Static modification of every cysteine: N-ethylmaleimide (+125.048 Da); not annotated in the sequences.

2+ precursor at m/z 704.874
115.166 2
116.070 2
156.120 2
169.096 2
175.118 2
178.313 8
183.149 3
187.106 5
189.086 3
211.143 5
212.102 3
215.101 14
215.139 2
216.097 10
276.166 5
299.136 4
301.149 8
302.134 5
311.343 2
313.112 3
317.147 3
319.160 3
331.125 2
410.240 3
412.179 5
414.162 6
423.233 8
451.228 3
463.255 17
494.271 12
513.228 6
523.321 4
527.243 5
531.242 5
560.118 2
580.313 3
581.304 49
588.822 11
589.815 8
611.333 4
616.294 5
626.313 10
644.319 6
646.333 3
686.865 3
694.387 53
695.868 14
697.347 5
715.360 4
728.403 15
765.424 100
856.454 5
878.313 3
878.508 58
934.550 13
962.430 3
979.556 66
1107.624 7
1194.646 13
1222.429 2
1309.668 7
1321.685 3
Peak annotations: 765.424 [y7+]; 979.556 [y9+]; 878.508 [y8+]; 694.387 [y6+]; 581.304 [y5+]; 215.101 [b2+]; 695.868 [p-H2O++]; 1194.646 [y11+]; 494.271 [y4+]; 588.822 [y11-H2O++]; 216.097 [int. SQ]; 626.313 [b6-H2O+]; 423.233 [y3+]; 1309.668 [y12+]; 644.319 [b6+]; 513.228 [b5-H2O+]; 276.166 [y2+]; 187.106 [a2+]; 302.134 [b3+]; 531.242 [b5+]; 697.347 [b7-H2O+]; 412.179 [b4-H2O+]; 715.360 [b7+]; 299.136 [int. SQT-H2O]; 317.147 [int. SQT]; 646.333 [y12-H2O++]; 313.112 [int. DSQ-H2O]; 331.125 [int. DSQ]; 215.139 [int. TL]; 175.118 [y1+]
Potential peptides:
1) VDSQTLALSAFTR | very strong, 99%
Chemical formula: C61H101N17O21; Matched intensity: 76%; Cleavages seen: 12 of 12; Precursor neutral mass: 1407.733 Da

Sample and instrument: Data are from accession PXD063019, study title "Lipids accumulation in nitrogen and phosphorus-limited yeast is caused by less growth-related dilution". Species in the dataset: Yarrowia lipolytica and Rhodotorula toruloides. The sample: strain: IFO0880; material: cells; method: label-free data-dependent acquisition, Orbitrap Fusion Lumos. The protease used was trypsin. These are HCD spectra.